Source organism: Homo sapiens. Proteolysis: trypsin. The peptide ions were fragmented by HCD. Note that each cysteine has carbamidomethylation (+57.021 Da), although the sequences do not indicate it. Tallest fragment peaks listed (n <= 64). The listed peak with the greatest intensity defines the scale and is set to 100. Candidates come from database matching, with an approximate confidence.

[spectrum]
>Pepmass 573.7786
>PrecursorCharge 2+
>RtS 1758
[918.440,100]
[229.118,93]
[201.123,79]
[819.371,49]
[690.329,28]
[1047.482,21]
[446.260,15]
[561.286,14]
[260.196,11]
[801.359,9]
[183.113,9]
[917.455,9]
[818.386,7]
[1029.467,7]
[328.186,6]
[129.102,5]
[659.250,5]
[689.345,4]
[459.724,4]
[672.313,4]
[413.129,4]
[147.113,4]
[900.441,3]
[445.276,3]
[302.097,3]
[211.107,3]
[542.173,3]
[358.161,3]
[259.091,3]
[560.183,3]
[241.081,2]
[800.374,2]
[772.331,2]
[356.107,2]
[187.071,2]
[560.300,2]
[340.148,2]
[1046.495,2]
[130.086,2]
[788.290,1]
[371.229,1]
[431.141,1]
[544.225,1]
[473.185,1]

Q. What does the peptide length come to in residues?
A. Number of residues: 10.

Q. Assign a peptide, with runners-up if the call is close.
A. VEVEEDGQ[Deamidated]LK - 99%

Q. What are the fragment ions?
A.
mz,ion
129.102,y_1-H2O
130.086,y_1-NH3
147.113,y_1
187.071,int GQ[Deamidated]
201.123,a_2
211.107,b_2-H2O
229.118,b_2
241.081,int EE-H2O
259.091,int EE
260.196,y_2
302.097,int EDG
328.186,b_3
340.148,int EVE-H2O
358.161,int EVE
371.229,y_3-H2O
431.141,int EEDG
446.260,y_4
459.724,y_8++
473.185,int VEED
561.286,y_5
672.313,y_6-H2O
690.329,y_6
801.359,y_7-H2O
819.371,y_7
918.440,y_8
1029.467,y_9-H2O
1047.482,y_9